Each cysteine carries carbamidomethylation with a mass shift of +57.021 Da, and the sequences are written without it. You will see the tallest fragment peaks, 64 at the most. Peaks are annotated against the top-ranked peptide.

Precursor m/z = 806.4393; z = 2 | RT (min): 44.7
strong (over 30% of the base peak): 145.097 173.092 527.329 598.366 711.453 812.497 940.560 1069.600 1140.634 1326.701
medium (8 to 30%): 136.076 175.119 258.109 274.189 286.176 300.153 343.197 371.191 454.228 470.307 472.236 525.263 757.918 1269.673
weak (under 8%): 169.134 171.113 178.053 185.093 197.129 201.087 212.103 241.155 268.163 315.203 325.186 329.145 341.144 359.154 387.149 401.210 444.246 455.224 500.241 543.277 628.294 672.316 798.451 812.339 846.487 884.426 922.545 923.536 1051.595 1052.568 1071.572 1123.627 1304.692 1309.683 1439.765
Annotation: 175.12 is y1 +R | 274.19 is y2 +V | 470.31 is y4 +PV | 527.33 is y5 +G | 598.37 is y6 +A | 711.45 is y7 +L | 812.50 is y8 +T | 940.56 is y9 +Q | 1069.60 is y10 +E | 1140.63 is y11 +A | 1269.67 is y12 +E | 1326.70 is y13 +G | 173.09 is b2 +TA | 286.18 is b3 +L | 343.20 is b4 +G | 472.24 is b5 +E | 543.28 is b6 +A | 672.32 is b7 +E | 922.55 is y9-H2O | 923.54 is y9-NH3 | 1051.60 is y10-H2O | 1052.57 is y10-NH3 | 1309.68 is y13-NH3 | 268.16 is b3-H2O | 325.19 is b4-H2O | 454.23 is b5-H2O | 525.26 is b6-H2O | 145.10 is a2 | 315.20 is a4 | 444.25 is a5 | 169.13 is internal PV-CO | 171.11 is internal LG | 197.13 is internal PV | 201.09 is internal EA | 258.11 is internal EQ | 300.15 is internal LGE | 329.15 is internal AEQ | 341.14 is internal EQT-H2O | 359.15 is internal EQT | 371.19 is internal ALGE | 387.15 is internal GEAE
Call: TALGEAEQTLAGPVVR [very strong]
Error: +0.8 ppm
Bond coverage: 13 of 15
From protein: X-Pro dipeptidase (RAM_24805, A0A9R0UA34)
Species: Amycolatopsis mediterranei
Measured neutral mass: 1610.864 Da

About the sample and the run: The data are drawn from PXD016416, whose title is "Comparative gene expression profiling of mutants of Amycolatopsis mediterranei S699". The material is from Amycolatopsis mediterranei S699. For digestion, trypsin was used. Which instrument? Q Exactive.